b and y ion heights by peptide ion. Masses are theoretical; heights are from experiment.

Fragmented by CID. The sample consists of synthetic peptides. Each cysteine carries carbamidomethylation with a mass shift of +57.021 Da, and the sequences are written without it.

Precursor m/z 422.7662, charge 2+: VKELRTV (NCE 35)
(219.134, 0.010) "y2+"
(228.171, 0.160) "b2+"
(309.184, 0.020) "y5++"
(357.213, 0.070) "b3+"
(364.227, 0.100) "b6++"
(373.232, 0.490) "y6++"
(375.235, 0.040) "y3+"
(470.297, 0.010) "b4+"
(488.319, 0.190) "y4+"
(617.362, 1.000) "y5+"
(626.398, 0.020) "b5+"
(727.446, 0.010) "b6+"
(745.457, 0.020) "y6+"

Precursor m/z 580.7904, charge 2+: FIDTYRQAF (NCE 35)
(166.086, 0.020) "y1+"
(237.123, 0.030) "y2+"
(261.160, 0.160) "b2+"
(365.182, 0.020) "y3+"
(376.187, 0.110) "b3+"
(393.201, 0.020) "y6++"
(398.703, 0.040) "b6++"
(450.714, 0.030) "y7++"
(462.732, 0.050) "b7++"
(477.234, 0.070) "b4+"
(498.251, 1.000) "b8++"
(507.256, 0.090) "y8++"
(521.283, 0.130) "y4+"
(640.298, 0.040) "b5+"
(684.346, 0.140) "y5+"
(785.394, 0.150) "y6+"
(796.399, 0.070) "b6+"
(900.421, 0.750) "y7+"
(924.457, 0.080) "b7+"
(995.495, 0.220) "b8+"
(1013.505, 0.020) "y8+"

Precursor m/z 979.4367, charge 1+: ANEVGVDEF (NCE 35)
(315.130, 0.020) "b3+"
(410.156, 0.030) "y3+"
(414.198, 0.090) "b4+"
(471.220, 0.060) "b5+"
(509.224, 0.030) "y4+"
(566.246, 0.330) "y5+"
(570.288, 0.380) "b6+"
(665.314, 0.550) "y6+"
(685.315, 0.300) "b7+"
(794.357, 0.260) "y7+"
(814.358, 1.000) "b8+"
(908.400, 0.020) "y8+"

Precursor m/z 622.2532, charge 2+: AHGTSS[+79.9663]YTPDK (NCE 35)
(209.103, 0.610) "b2+"
(227.606, 0.010) "b5++"
(262.140, 0.120) "y2+"
(266.125, 0.110) "b3+"
(311.105, 0.010) "b6++"
(312.155, 0.020) "y5++"
(359.193, 0.900) "y3+"
(367.172, 0.140) "b4+"
(392.637, 0.040) "b7++"
(439.171, 0.030) "y7++"
(443.161, 0.080) "b8++"
(454.204, 0.110) "b5+"
(460.240, 0.300) "y4+"
(518.205, 0.130) "y9++"
(549.200, 0.150) "b10++"
(586.735, 0.590) "y10++"
(623.304, 0.030) "y5+"
(784.266, 0.110) "b7+"
(790.302, 0.070) "y6+"
(877.334, 0.090) "y7+"
(885.314, 0.230) "b8+"
(978.382, 0.080) "y8+"
(982.367, 0.070) "b9+"
(1035.403, 1.000) "y9+"
(1097.394, 0.160) "b10+"

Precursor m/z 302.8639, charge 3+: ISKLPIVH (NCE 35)
(156.077, 0.040) "y1+"
(201.123, 0.010) "b2+"
(233.145, 0.090) "y4++"
(255.145, 0.030) "y2+"
(270.181, 0.020) "b5++"
(289.687, 0.020) "y5++"
(329.218, 0.030) "b3+"
(353.734, 0.080) "y6++"
(368.229, 0.030) "y3+"
(397.250, 1.000) "y7++"
(442.302, 0.020) "b4+"
(465.282, 0.070) "y4+"
(578.366, 0.020) "y5+"